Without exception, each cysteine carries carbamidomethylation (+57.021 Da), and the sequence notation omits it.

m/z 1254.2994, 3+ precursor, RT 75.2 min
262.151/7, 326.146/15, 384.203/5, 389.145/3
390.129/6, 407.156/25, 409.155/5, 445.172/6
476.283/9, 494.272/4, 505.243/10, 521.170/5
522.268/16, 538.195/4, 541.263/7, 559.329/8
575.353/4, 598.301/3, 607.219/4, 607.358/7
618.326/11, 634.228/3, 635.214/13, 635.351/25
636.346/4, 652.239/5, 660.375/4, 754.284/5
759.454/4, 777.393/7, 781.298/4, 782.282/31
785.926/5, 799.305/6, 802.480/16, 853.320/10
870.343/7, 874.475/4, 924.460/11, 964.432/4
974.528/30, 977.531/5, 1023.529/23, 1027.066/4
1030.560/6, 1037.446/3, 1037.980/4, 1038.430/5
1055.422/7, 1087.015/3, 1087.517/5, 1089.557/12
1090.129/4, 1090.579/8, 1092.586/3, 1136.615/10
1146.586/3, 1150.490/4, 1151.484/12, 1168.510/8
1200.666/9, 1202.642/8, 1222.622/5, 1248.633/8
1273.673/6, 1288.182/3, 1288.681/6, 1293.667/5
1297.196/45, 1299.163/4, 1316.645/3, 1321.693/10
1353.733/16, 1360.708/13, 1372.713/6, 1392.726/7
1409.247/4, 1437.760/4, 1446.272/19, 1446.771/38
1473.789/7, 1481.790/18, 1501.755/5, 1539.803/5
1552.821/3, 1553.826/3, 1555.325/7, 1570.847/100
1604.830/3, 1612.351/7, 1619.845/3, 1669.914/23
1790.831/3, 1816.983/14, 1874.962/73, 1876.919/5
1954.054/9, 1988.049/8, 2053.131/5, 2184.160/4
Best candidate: QDYMNFAGQLPTNLDVHFVPISALDGDNIVTISR (prob. 99%)
Modifications: none
Elemental formula: C167H258N44O53S
Precursor error: +5.2 ppm
Share of listed intensity explained: 63%
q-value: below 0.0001
Protein match: Sulfate adenylyltransferase subunit 1 (cysN, Q7N8L0)
Protein positions: 190-223
Taxon: Photorhabdus laumondii
Order taken from the database: Q1-Y3, G8-Q9, P11-D15, G26-D27, N28-I29, T31-I32, S33-R34
Matched peaks: y2 +SR (262.15) | y4 +TI (476.28) | y5 +V (575.35) | y7 +NI (802.48) | y9 +GD (974.53) | y10 +D (1089.56) | y11 +L (1202.64) | y12 +A (1273.67) | y13 +S (1360.71) | y14 +I (1473.79) | y15 +P (1570.85) | y15++ (785.93) | y16 +V (1669.91) | y17 +F (1816.98) | y18 +H (1954.05) | y18++ (977.53) | y19 +V (2053.13) | y19++ (1027.07) | y24++ (1297.20) | y25++ +L (1353.73) | y27++ +GQ (1446.27) | y28++ +A (1481.79) | y29++ +F (1555.33) | y30++ +N (1612.35) | b3 +QDY (407.16) | b4 +M (538.20) | b5 +N (652.24) | b6 +F (799.31) | b7 +A (870.34) | b9 +GQ (1055.42) | b10 +L (1168.51) | y15-H2O (1552.82) | y15-NH3 (1553.83) | y24-H2O++ (1288.18) | y24-NH3++ (1288.68) | y26-NH3++ (1409.25) | y27-NH3++ (1437.76) | b3-H2O (389.15) | b3-NH3 (390.13) | b4-NH3 (521.17) | b5-H2O (634.23) | b5-NH3 (635.21) | b6-H2O (781.30) | b6-NH3 (782.28) | b7-NH3 (853.32) | b10-H2O (1150.49) | b10-NH3 (1151.48) | b16-NH3 (1790.83) | b17-NH3++ (964.43) | b18-NH3++ (1037.98) | b19-H2O++ (1087.02) | b19-NH3++ (1087.52) | int. VHF (384.20) | int. YMN (409.16) | int. PTNLD (541.26) | y27++ isotope (1446.77)

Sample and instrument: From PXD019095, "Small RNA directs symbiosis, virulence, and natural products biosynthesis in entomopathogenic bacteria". The sample under study is from Photorhabdus laumondii. The sample was digested using trypsin. Analysis was carried out on Q Exactive.